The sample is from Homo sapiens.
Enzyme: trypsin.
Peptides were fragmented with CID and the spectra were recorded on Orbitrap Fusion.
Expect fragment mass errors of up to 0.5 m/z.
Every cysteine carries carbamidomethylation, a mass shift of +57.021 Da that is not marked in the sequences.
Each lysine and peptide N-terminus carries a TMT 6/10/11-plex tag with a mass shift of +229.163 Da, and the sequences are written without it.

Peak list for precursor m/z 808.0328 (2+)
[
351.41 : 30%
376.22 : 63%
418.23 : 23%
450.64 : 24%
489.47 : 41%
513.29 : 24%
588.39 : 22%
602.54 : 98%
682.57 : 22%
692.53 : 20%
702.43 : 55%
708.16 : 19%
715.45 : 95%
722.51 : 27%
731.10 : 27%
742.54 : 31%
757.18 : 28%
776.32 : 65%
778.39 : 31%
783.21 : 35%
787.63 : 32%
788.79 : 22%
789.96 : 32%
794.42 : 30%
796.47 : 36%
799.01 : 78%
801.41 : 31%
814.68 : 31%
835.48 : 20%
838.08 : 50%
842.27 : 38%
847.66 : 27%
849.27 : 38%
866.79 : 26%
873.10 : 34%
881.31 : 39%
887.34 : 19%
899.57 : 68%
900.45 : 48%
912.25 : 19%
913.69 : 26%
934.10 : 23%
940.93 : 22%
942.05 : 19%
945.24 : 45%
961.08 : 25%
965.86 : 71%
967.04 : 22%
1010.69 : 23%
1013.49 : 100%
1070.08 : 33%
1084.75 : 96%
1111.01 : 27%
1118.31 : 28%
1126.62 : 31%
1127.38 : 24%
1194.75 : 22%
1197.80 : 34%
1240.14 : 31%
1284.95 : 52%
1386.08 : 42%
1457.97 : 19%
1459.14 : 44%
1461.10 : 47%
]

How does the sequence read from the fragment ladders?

The neutral mass of the precursor (m/z 808.0328, 2+) is 1614.051 Da.

y series, read from the C-terminus, beginning at water plus a proton (19.018):
y1 376.22: +357.20 = K(+229.16)
y2 489.47: +113.25 = L/I
y3 602.54: +113.07 = L/I
y4 715.45: +112.91 = L/I
y5 814.68: +99.23 = V
y6 913.69: +99.01 = V
y8 1084.75: +171.06 = a gap that could be G + N
y9 1197.80: +113.05 = L/I
y10 1284.95: +87.15 = S
From the last y ion to the whole peptide (MH+): 330.11 = T with the terminal +229.16

b ladder as read from the N-terminus, with a proton (1.007) as the base:
b2 418.23: +417.22 = a gap that could be G + M, or S + T, after taking off the terminal +229.16
b4 588.39: +170.16 = a gap that could be A + V, or G + L/I
b5 702.43: +114.04 = N
b6 801.41: +98.98 = V
b8 1013.49: +212.08 = a gap that could be D + P, or L/I + V
b9 1126.62: +113.13 = L/I
Gap between the last b ion and the whole peptide (MH+, less water): 470.43 = a gap that could be K(+229.16) + L/I

Joining the ladders at b 588.39 and y 1084.75: 57.07 = G

Peptide matched to the spectrum: TSLGNVVLLLK, computed mass 1614.049 Da. Telling L from I takes more than these masses.

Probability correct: 99%
Peak assignments:
376.22,y(1)
418.23,b(2)
489.47,y(2)
513.29,b(3)-H2O
588.39,b(4)
602.54,y(3)
702.43,b(5)
715.45,y(4)
799.01,precursor-H2O++
801.41,b(6)
814.68,y(5)
913.69,y(6)
1010.69,y(7)-NH3
1013.49,b(8)
1084.75,y(8)
1126.62,b(9)
1197.80,y(9)
1284.95,y(10)